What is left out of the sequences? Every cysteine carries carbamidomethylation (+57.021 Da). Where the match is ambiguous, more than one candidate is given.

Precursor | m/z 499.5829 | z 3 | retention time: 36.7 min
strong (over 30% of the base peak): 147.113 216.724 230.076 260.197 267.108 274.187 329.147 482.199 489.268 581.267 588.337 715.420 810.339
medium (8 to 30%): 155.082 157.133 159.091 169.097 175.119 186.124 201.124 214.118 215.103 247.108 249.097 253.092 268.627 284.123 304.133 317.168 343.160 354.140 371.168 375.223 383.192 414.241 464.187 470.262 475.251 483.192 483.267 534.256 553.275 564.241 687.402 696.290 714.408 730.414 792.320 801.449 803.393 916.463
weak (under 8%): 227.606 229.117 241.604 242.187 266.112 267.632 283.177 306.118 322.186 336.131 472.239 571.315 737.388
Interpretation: HESQVDNVVNDLK - confident, 99%
Chemical formula: C62H101N19O24
Bonds covered: 11 of 12
Protein's organism: Bos taurus
Observed mass: 1495.727 Da
Residues the ladder does not order: H1-E2
Annotated peaks:
147.113,y1
186.124,int(NV-CO)
201.124,int(DL-CO)
214.118,int(NV)
215.103,int(VD)
229.117,int(DL)
230.076,int(DN)
241.604,b4²⁺
242.187,y2-H2O
249.097,b2-H2O
260.197,y2
267.108,b2
329.147,int(VDN)
336.131,b3-H2O
343.160,int(QVD)
354.140,b3
375.223,y3
464.187,b4-H2O
472.239,y4-NH3
482.199,b4
489.268,y4
553.275,a5
564.241,b5-NH3
571.315,y5-NH3
581.267,b5
588.337,y5
687.402,y6
696.290,b6
792.320,b7-H2O
801.449,y7
810.339,b7
916.463,y8

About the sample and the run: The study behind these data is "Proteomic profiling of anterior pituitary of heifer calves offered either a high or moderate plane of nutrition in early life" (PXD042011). The sample under study is from Bos taurus. Sample conditions: material: anterior pituitary; time: 21 weeks of age. The digesting enzyme was trypsin. Instrument and fragmentation method: Q Exactive HF, HCD.